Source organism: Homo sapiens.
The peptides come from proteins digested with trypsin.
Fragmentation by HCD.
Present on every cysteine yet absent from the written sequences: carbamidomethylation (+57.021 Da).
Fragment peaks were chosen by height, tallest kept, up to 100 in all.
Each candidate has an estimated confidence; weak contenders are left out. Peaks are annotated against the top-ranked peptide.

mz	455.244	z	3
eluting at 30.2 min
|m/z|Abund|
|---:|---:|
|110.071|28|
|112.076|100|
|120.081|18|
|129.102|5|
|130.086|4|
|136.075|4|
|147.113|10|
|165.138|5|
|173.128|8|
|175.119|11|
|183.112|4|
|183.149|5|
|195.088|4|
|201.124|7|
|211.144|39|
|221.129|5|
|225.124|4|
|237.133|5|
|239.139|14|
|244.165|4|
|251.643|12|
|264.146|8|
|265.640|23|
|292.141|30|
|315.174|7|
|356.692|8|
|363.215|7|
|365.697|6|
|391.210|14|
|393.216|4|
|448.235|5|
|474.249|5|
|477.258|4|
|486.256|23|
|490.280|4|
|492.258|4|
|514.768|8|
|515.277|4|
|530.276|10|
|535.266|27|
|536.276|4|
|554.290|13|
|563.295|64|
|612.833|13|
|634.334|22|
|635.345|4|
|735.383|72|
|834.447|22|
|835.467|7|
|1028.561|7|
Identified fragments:
m/z 175.119: y1 +R
m/z 448.235: y3 +IC
m/z 535.266: y4 +S
m/z 634.334: y5 +V
m/z 735.383: y6 +T
m/z 834.447: y7 +V
m/z 486.256: y8^2+ +H
m/z 514.768: y9^2+ +G
m/z 563.295: y10^2+ +P
m/z 612.833: y11^2+ +V
m/z 239.139: b2 +(ac)-PV
m/z 393.216: b4 +PG
m/z 530.276: b5 +H
m/z 265.640: b5^2+
m/z 315.174: b6^2+ +V
m/z 365.697: b7^2+ +T
m/z 554.290: y10-H2O^2+
m/z 221.129: b2-H2O
m/z 356.692: b7-H2O^2+
m/z 112.076: a1
m/z 211.144: a2
m/z 173.128: VT-CO internal
m/z 183.112: VT-H2O internal
m/z 195.088: GH internal
m/z 201.124: VT internal
m/z 237.133: HV internal
m/z 292.141: PGH internal
m/z 391.210: VPGH internal
m/z 492.258: PGHVT internal
m/z 110.071: imm(H)
Putative peptide: (ac)-PVPGHVTVSICR
Estimated confidence: very high
Other contenders: none in contention
Calculated mass: 1362.7078 Da | Intensity explained: 83% | Bond coverage: 10 of 11 | Source protein: Alpha-2-macroglobulin (A2M, P01023) | Order not fixed by the main ion series: I10-C11